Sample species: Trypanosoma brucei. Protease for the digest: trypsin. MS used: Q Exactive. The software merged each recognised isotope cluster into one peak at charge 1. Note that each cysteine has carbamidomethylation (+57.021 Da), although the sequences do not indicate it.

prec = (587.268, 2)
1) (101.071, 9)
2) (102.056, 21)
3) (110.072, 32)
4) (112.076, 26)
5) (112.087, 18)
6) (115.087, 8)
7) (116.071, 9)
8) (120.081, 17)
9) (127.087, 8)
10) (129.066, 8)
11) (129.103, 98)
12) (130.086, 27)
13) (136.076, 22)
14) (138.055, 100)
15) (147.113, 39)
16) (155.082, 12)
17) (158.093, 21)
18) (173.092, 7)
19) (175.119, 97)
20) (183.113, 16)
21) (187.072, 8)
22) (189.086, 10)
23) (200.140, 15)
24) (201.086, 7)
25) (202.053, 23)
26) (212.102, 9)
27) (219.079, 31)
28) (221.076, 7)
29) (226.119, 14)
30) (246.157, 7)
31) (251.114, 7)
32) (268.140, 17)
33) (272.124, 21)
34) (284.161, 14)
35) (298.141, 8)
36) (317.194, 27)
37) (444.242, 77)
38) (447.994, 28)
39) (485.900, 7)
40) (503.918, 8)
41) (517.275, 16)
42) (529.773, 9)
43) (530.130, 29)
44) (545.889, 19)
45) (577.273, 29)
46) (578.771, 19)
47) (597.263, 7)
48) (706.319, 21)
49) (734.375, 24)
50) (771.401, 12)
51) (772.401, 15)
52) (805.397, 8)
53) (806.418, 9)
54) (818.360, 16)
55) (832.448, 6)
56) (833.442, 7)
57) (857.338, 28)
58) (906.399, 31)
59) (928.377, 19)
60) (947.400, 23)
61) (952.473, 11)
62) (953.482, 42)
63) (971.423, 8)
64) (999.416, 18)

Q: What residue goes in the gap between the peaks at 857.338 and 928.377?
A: The gap is 71.039, which matches alanine (A), residue mass 71.037.

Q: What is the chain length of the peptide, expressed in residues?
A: 10 residues long.

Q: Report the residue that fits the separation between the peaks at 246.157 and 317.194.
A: Between the peaks lies a gap of 71.037, matching alanine (A), for which the residue mass is 71.037.

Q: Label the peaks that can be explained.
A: [(101.071, "imm Q"), (102.056, "imm E"), (112.087, "imm R-NH3"), (158.093, "y1-NH3+"), (175.119, "y1+"), (246.157, "y2+"), (251.114, "b2-NH3+"), (268.140, "b2+"), (272.124, "int. EAA"), (317.194, "y3+"), (577.273, "y5+"), (597.263, "b5+"), (706.319, "y6+"), (857.338, "b7+"), (906.399, "y8+"), (928.377, "b8+"), (971.423, "a9+"), (999.416, "b9+")]

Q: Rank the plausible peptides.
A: [Gln->pyro-Glu]-QRAEEMEAAR
ID confidence: almost certain
Competing matches: nothing close